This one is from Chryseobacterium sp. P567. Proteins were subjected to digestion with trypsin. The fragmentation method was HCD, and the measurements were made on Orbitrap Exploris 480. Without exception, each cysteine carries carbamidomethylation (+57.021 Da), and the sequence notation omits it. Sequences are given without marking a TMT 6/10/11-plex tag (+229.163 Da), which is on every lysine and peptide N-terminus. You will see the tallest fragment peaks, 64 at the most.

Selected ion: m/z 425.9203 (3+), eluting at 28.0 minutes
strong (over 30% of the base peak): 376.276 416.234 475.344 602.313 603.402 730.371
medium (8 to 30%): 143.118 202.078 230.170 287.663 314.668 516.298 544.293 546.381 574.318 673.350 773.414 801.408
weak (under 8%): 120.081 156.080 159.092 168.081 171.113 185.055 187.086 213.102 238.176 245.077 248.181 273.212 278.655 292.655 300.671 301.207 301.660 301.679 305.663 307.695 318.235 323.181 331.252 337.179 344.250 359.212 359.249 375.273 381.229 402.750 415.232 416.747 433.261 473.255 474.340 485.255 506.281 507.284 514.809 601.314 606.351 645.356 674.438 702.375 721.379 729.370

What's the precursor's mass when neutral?
Applying (m/z − 1.00728) × 3 yields 1274.739 Da.

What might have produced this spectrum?
ADWAGAVK
Confidence in the match: very strong, 99%

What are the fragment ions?
143.118 internal AV-28; 159.092 immonium W; 171.113 internal AV; 230.170 tag ion; 238.176 y2^2+; 273.212 a1; 301.207 b1; 359.249 y1-17; 376.276 y1; 416.234 b2; 475.344 y2; 546.381 y3; 574.318 a3; 602.313 b3; 603.402 y4; 645.356 a4; 673.350 b4; 674.438 y5; 702.375 a5; 730.371 b5; 773.414 a6; 801.408 b6

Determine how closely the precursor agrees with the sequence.
m/z (calc) = 425.9202; error = +0.2 ppm.